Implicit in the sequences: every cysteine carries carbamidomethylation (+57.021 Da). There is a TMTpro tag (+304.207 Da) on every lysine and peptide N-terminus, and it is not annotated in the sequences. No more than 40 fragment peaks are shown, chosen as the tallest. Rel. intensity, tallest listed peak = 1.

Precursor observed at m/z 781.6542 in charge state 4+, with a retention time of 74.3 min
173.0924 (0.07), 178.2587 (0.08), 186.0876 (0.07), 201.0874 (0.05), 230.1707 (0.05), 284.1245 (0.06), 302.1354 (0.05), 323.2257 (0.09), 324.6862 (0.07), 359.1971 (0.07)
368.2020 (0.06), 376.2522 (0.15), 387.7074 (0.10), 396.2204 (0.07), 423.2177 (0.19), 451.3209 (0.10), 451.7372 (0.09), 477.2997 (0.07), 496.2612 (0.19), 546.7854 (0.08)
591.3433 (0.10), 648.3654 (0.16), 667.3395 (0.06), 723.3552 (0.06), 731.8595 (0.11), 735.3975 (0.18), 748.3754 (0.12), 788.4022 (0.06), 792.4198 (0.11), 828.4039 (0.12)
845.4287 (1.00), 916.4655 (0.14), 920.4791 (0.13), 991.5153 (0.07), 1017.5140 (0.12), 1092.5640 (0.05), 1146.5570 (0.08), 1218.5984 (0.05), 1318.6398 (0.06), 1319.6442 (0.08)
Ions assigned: y(6) (748.38), y(7) (845.43), y(7)^2 (423.22), y(8) (916.47), y(9) (1017.51), y(10) (1146.56), y(12) (1318.64), b(1) (376.25), b(2) (477.30), b(3) (591.34), b(4) (648.37), b(5) (735.40), b(6) (792.42), b(7) (920.48), b(8) (991.52), b(9) (1092.56), y(7)-NH3 (828.40), int. AT (173.09), int. GQ (186.09), int. AE (201.09), int. TAE-H2O (284.12), int. TAE (302.14), y(12) 13C (1319.64)
Best candidate: ATNGSGQATSTAELLVTAETAPPNFSQR 0.99
Modified residues: only the fixed ones; Elemental formula: C126[13C]7H216N36[15N]2O48; Explained intensity: 70%; Cleavages seen: 15 of 27; Protein: Titin (Ttn, A2ASS6); Observed mass: 3122.588 Da; Stretches of unproven order: S10-V16, T17-A18, P23-R28

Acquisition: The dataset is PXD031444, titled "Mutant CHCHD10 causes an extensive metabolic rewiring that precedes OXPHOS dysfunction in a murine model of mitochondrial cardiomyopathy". The biological source of the sample is Mus musculus. The study asks how mutant CHCHD10 drives metabolic rewiring and the mitochondrial integrated stress response in the heart before bioenergetic failure. Heart tissue from CHCHD10 knock-in mutant mice and wild-type controls was profiled by proteomics. Sample conditions: material: heart. Cleavage enzyme: trypsin. Which instrument and fragmentation? Orbitrap Fusion Lumos and HCD.